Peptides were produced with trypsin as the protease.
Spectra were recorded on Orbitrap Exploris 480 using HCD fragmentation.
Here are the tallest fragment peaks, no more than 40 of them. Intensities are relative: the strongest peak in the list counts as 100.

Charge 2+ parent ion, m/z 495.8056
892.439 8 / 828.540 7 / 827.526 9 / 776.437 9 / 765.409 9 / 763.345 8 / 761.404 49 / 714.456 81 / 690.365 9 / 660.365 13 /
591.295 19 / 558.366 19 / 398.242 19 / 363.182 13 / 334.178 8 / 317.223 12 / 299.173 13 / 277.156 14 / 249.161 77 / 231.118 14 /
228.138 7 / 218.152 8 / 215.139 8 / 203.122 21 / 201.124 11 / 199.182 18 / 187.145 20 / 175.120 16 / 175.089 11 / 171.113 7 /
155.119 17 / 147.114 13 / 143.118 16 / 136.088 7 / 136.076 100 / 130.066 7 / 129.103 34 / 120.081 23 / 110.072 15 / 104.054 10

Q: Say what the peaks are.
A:
y1+ +K	147.114
y2+ +A	218.152
y3+ +V	317.223
y6+ +AAV	558.366
y8+ +GV	714.456
b2+ +YL	277.156
b3+ +G	334.178
y1-H2O+	129.103
y2-NH3+	201.124
a2+	249.161
internal LG-CO	143.118
internal LG	171.113
internal GVA	228.138
internal GVAA	299.173
Imm-Y	136.076

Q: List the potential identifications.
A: YLGVAAVVAK
Reliability: confident

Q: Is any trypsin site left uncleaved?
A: No.

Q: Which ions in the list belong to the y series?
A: y1, y2, y3, y6 and y8.